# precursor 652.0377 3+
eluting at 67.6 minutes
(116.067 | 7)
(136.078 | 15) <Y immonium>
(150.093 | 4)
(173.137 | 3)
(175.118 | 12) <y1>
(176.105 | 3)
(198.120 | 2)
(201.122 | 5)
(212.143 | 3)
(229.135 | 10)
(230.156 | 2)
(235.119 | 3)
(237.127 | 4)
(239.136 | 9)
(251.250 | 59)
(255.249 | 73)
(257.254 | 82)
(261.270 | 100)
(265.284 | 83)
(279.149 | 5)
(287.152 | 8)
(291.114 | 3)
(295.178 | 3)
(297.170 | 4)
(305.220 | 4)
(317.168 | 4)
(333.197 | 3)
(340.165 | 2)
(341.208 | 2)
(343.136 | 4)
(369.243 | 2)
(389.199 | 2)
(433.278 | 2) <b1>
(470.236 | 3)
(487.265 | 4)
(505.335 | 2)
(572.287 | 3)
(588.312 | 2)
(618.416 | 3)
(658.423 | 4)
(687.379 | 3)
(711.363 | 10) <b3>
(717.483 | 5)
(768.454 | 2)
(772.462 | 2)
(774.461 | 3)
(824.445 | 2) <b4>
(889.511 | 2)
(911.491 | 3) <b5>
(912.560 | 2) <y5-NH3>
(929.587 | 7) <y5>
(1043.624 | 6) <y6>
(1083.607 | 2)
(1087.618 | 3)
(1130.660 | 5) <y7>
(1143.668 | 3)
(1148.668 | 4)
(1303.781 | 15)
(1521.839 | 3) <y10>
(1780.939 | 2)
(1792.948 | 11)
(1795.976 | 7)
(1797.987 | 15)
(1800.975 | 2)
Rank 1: (+304.21)-QYDISNPQK(+304.21)PR
Certainty: 90%
Theoretical neutral mass: 1953.0929 Da
Precursor mass error: -0.8 ppm
Matched intensity: 10%
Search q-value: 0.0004
Observed mass: 1953.091 Da
Order not fixed by the main ion series: Y2-D3, P7-P10
Further peaks fit a co-eluting peptide: (+304.21)-TVIVTPSQR, 2+, precursor 652.89. Ions: y4 487.265, y5 588.312, b3 618.416, y6 687.379, b4 717.483

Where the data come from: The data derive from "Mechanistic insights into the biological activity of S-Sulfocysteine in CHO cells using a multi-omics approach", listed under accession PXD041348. Source species: Cricetulus griseus. The sample: run type: fraction series; strain: CHO-K1 GS; material: cells; extract: tryptic peptides, high pH reversed-phase fraction; fraction: fraction 3. Digestion of the proteins employed trypsin. Spectrometer: timsTOF Pro.